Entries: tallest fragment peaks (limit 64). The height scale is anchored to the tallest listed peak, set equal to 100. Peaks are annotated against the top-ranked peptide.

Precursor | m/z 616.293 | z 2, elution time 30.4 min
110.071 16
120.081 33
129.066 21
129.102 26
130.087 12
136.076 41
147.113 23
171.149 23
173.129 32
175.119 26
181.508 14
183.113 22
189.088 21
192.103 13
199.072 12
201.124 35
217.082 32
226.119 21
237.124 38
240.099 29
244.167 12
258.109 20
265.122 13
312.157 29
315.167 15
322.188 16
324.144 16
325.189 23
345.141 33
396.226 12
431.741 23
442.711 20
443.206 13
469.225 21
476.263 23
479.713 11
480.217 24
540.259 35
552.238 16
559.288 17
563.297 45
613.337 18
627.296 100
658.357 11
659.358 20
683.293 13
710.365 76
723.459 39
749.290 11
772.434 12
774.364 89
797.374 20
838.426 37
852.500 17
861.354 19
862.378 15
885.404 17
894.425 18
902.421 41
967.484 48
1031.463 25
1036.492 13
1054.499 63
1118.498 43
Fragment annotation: y1 = 175.119; y2 = 322.188; y3 = 469.225; y4 = 540.259; y5 = 627.296; y6 = 774.364; y7 = 902.421; y8 = 1031.463; y9 = 1118.498; b2 = 201.124; y4-CH4SO = 476.263; y5-CH4SO = 563.297; y6-CH4SO = 710.365; y7-CH4SO = 838.426; y7-H2O²⁺ = 442.711; y7-NH3²⁺ = 443.206; y9-CH4SO = 1054.499; b2-H2O = 183.113; b3-H2O = 312.157; a2 = 173.129; internal SEQ = 345.141; imm F = 120.081
Peptide call: ISEQFSAM[Oxidation]FR [confident]
PTMs: oxidation on M8; Formula: C54H82N14O17S; Calculated monoisotopic mass: 1230.5703 Da; Bonds covered: 9 of 9; Source protein: Tubulin beta-3 chain (betaTub60D, P08841); Order taken from the database: none

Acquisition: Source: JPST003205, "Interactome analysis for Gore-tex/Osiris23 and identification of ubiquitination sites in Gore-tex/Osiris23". Sample organism: Drosophila melanogaster. Sample details: strain: Schneider 2 (S2) cells; material: cultured cells; medium: Sf-900II serum-free medium. For digestion, trypsin was used.